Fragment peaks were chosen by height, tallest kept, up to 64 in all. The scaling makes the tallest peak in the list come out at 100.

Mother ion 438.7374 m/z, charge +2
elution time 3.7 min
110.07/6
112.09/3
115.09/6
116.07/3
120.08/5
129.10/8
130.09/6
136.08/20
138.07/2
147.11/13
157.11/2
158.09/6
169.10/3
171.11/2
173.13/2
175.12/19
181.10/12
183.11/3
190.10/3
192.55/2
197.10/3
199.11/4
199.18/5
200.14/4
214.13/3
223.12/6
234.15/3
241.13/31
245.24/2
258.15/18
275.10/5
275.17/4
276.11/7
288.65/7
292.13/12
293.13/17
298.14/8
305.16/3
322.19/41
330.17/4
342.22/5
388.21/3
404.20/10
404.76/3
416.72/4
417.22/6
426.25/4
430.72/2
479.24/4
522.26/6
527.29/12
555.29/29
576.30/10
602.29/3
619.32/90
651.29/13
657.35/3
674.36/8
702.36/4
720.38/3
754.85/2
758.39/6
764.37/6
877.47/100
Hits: {"TRPAEFR": 0.99}
Molecular formula: C38H61N13O11
Calculated monoisotopic mass: 875.4613 Da
Explained intensity: 47%
Bond coverage: 6 of 6
Annotation: y1 +R at 175.12; y2 +F at 322.19; y4 +AE at 522.26; y5 +P at 619.32; y6^2+ +R at 388.21; b2 +TR at 258.15; b4 +PA at 426.25; b5 +E at 555.29; b6 +F at 702.36; y1-H2O at 157.11; y1-NH3 at 158.09; y2-NH3 at 305.16; y5-NH3 at 602.29; y6-NH3 at 758.39; b2-NH3 at 241.13; a5 at 527.29; a6 at 674.36; PA internal at 169.10; PAE internal at 298.14; imm. R-NH3 at 112.09; imm. F at 120.08

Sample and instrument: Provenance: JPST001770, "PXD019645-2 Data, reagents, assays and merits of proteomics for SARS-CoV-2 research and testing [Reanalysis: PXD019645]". Digestion of the proteins employed trypsin. Instrument used: Orbitrap Fusion Lumos.